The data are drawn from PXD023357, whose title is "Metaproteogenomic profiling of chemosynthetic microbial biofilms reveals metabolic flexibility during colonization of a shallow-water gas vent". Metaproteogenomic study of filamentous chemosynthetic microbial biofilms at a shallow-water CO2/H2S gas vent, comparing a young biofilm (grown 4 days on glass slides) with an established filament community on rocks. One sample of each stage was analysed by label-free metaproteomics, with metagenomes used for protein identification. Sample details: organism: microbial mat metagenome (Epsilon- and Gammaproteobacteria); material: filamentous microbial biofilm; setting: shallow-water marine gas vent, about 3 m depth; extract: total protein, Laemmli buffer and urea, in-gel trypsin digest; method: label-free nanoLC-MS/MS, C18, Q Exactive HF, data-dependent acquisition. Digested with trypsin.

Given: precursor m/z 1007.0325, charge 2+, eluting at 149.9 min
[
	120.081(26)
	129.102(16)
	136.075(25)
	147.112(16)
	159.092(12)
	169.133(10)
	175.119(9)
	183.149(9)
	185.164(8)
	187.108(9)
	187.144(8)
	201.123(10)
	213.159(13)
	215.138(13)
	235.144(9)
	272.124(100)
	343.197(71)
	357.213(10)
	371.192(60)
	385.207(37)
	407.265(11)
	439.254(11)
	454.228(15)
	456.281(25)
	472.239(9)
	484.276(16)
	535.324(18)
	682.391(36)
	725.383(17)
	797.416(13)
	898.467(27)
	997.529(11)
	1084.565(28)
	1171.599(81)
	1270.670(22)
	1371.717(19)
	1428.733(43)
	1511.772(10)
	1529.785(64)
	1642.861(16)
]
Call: unidentified